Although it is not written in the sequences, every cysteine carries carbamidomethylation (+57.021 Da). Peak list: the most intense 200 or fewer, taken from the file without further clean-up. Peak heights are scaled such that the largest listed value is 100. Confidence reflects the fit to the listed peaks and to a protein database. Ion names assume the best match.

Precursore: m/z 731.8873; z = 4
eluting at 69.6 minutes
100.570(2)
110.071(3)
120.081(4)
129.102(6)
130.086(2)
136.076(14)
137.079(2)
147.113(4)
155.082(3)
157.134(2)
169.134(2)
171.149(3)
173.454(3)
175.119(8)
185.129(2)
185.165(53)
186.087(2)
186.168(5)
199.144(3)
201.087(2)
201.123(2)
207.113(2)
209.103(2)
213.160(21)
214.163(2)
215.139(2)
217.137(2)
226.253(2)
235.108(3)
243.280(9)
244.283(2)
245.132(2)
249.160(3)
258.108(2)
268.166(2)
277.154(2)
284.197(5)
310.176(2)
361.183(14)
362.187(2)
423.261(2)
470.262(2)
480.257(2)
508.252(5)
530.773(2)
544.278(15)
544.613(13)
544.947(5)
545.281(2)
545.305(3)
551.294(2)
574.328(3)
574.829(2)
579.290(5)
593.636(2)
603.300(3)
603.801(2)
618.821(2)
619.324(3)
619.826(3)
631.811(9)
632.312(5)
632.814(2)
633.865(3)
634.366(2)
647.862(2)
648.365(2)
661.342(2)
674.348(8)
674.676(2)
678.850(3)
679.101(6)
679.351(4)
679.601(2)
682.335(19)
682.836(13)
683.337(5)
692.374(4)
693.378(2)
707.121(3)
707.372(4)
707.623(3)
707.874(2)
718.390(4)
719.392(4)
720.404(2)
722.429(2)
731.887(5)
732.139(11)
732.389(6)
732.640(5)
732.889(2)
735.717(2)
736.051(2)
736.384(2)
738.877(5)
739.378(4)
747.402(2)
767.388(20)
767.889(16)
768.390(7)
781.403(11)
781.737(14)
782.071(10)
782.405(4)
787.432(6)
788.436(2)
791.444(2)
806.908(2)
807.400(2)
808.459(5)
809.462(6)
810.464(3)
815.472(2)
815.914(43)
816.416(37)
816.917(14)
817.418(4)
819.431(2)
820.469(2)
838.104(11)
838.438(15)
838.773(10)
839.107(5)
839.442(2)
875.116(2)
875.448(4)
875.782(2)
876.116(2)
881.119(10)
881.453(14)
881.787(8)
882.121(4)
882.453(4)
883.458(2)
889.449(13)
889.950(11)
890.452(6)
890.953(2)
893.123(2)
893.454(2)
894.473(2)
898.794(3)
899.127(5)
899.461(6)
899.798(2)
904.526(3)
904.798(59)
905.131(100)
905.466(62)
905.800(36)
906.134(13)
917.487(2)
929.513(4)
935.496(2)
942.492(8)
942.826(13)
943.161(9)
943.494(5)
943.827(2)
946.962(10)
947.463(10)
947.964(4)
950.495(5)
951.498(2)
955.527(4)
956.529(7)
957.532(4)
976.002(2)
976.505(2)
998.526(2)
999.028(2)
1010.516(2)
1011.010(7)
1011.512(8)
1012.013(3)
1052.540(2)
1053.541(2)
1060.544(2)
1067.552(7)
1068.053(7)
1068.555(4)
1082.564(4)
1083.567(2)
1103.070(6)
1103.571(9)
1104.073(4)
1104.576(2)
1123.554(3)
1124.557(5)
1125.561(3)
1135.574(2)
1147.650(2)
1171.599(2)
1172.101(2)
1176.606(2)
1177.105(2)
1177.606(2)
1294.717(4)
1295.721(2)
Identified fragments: Imm-H 110.071 | Imm-F 120.081 | int PG 155.082 | int IA-CO 157.134 | y(1) 175.119 | int IA 185.129 | a(2) 185.165 | a(2) iso1 186.168 | int AE 201.087 | int VT 201.123 | int HA 209.103 | b(2) 213.160 | b(2) iso1 214.163 | int IT 215.139 | int AEG 258.108 | int PGI 268.166 | b(3) 284.197 | y(3) 361.183 | y(3) iso1 362.187 | b(5) 470.262 | y(15)+++ 544.278 | y(15)+++ iso1 544.613 | y(15)+++ iso2 544.947 | y(15)+++ iso3 545.281 | b(11)++ 574.328 | b(11)++ iso1 574.829 | y(10)++ 603.300 | y(10)++ iso1 603.801 | y(11)++ 631.811 | y(11)++ iso1 632.312 | y(11)++ iso2 632.814 | b(12)++ 647.862 | b(12)++ iso1 648.365 | y(18)+++ 674.348 | y(18)+++ iso1 674.676 | y(25)++++ 678.850 | y(25)++++ iso1 679.101 | y(25)++++ iso2 679.351 | y(25)++++ iso3 679.601 | y(12)++ 682.335 | y(12)++ iso1 682.836 | y(12)++ iso2 683.337 | y(26)++++ 707.121 | y(26)++++ iso1 707.372 | y(26)++++ iso2 707.623 | y(26)++++ iso3 707.874 | p++++ 731.887 | p++++ iso1 732.139 | p++++ iso2 732.389 | p++++ iso3 732.640 | y(20)+++ 735.717 | y(20)+++ iso1 736.051 | y(20)+++ iso2 736.384 | y(13)++ 738.877 | y(13)++ iso1 739.378 | y(14)++ 767.388 | y(14)++ iso1 767.889 | y(14)++ iso2 768.390 | y(21)+++ 781.403 | y(21)+++ iso1 781.737 | y(21)+++ iso2 782.071 | y(21)+++ iso3 782.405 | b(8) 791.444 | y(15)-H2O++ 806.908 | y(15)-NH3++ 807.400 | y(15)++ 815.914 | y(15)++ iso1 816.416 | y(15)++ iso2 816.917 | y(15)++ iso3 817.418 | y(23)+++ 838.104 | y(23)+++ iso1 838.438 | y(23)+++ iso2 838.773 | y(23)+++ iso3 839.107 | y(24)+++ 881.119 | y(24)+++ iso1 881.453 | y(24)+++ iso2 881.787 | y(24)+++ iso3 882.121 | y(16)++ 889.449 | y(16)++ iso1 889.950 | y(16)++ iso2 890.452 | y(16)++ iso3 890.953 | b(9) 904.526 | y(25)+++ 904.798 | y(25)+++ iso1 905.131 | y(25)+++ iso2 905.466 | y(25)+++ iso3 905.800 | y(26)+++ 942.492 | y(26)+++ iso1 942.826 | y(26)+++ iso2 943.161 | y(26)+++ iso3 943.494 | y(17)++ 946.962 | y(17)++ iso1 947.463 | y(17)++ iso2 947.964 | y(18)++ 1011.010 | y(18)++ iso1 1011.512 | y(18)++ iso2 1012.013 | y(19)++ 1067.552 | y(19)++ iso1 1068.053 | y(19)++ iso2 1068.555 | y(20)++ 1103.070 | y(20)++ iso1 1103.571 | y(20)++ iso2 1104.073 | y(20)++ iso3 1104.576 | b(11) 1147.650 | y(21)++ 1171.599 | y(21)++ iso1 1172.101 | b(12) 1294.717 | b(12) iso1 1295.721
Peptide: VIAEGLHALKDFPGITGPVTFREDGER
Conf.: 99%
Mods: none
Elemental formula: C131H206N36O40
Bonds covered: 19 of 26
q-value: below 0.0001

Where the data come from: Species listed for the study: Sulfurospirillum multivorans and Sulfurospirillum cavolei NBRC 109482. Sample conditions: material: cells; extract: crude extract, short SDS gel cleanup. Protease used: trypsin. The instrument was Orbitrap Fusion, and the fragmentation method was HCD.